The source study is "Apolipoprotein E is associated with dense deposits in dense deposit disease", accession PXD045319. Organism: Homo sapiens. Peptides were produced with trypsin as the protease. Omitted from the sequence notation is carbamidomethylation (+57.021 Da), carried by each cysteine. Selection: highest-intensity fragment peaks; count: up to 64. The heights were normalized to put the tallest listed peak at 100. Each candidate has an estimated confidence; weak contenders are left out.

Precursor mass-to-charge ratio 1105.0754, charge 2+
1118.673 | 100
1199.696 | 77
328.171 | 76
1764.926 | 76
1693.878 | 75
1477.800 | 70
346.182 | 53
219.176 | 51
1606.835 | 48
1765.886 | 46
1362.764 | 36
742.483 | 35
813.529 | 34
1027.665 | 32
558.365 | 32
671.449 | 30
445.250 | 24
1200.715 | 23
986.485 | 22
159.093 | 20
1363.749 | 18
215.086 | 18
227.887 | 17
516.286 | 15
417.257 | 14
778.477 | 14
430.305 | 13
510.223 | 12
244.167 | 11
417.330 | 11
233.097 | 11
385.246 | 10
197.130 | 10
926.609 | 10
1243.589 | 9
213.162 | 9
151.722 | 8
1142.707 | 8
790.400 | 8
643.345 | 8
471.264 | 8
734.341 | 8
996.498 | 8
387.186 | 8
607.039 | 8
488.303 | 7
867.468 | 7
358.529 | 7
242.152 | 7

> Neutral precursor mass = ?
Using (m/z − 1.00728) × 2, the mass is 2208.136 Da.

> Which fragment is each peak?
213.162	int. LV
215.086	b2-H2O
233.097	b2
242.152	int. IQ
328.171	b3-H2O
346.182	b3
385.246	int. TLVA
417.257	a4
430.305	y4
445.250	b4
516.286	b5
558.365	y5
671.449	y6
742.483	y7
813.529	y8
926.609	y9
1027.665	y10
1199.696	y12
1362.764	y13
1477.800	y14
1606.835	y15
1693.878	y16
1764.926	y17

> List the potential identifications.
MTLVASEDYGDTLAAIQGLLK
Match confidence: 99%

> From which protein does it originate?
Spectrin alpha chain, non-erythrocytic 1 (SPTAN1, Q13813), residues 1890 to 1910.

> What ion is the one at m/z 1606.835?
The ion observed at m/z 1606.835 is y15. It represents the last 15 residues (EDYGDTLAAIQGLLK), charge 1+.

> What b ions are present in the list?
b2, b3, b4 and b5.